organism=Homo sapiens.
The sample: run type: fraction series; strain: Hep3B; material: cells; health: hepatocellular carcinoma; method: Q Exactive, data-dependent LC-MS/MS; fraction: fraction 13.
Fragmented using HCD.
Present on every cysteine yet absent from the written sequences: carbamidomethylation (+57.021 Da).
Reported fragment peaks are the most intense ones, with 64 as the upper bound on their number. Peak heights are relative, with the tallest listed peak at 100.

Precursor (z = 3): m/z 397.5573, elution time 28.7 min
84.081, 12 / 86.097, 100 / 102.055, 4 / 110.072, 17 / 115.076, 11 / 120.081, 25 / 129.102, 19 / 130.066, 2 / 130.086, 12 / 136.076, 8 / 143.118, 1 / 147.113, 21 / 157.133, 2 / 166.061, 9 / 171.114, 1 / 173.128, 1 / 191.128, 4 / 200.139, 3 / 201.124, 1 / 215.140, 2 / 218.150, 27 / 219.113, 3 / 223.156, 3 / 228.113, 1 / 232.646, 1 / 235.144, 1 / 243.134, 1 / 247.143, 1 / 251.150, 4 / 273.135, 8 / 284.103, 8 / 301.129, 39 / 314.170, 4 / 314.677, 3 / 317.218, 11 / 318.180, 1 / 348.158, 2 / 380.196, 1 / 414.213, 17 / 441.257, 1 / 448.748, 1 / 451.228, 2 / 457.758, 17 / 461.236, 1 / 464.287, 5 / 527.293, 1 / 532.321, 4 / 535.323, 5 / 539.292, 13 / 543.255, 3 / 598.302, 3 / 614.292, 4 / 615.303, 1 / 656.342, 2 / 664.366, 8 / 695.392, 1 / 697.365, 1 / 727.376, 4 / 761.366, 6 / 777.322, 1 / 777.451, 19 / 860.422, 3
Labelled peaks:
  147.113 y1 +K
  218.150 y2 +A
  317.218 y3 +V
  464.287 y4 +F
  232.646 y4++
  535.323 y5 +A
  664.366 y6 +E
  777.451 y7 +L
  457.758 y8++ +H
  539.292 y9++ +Y
  414.213 b3 +IYH
  527.293 b4 +L
  656.342 b5 +E
  727.376 b6 +A
  129.102 y1-H2O
  130.086 y1-NH3
  200.139 y2-H2O
  201.124 y2-NH3
  448.748 y8-H2O++
  143.118 internal-VA-CO
  171.114 internal-VA
  215.140 internal-LE-CO
  219.113 internal-AF
  223.156 internal-HL-CO
  243.134 internal-LE
  247.143 internal-FV
  251.150 internal-HL
  273.135 internal-YH-CO
  301.129 internal-YH
  314.170 internal-LEA
  318.180 internal-AFV
  348.158 internal-EAF
  380.196 internal-HLE
  451.228 internal-HLEA
  461.236 internal-LEAF
  543.255 internal-YHLE
  84.081 imm K-NH3
  86.097 imm L/I
  102.055 imm E
  110.072 imm H
  120.081 imm F
  136.076 imm Y
Match: IYHLEAFVAK (prob. 99%)
Mods: none
Chemical formula: C58H87N13O14
Mass error: +0.4 ppm
Matched intensity: 86%
Protein match: Replication factor C subunit 3 (RFC3, P40938)
Residues: 329-338
Precursor neutral mass: 1189.650 Da
Order taken from the database: none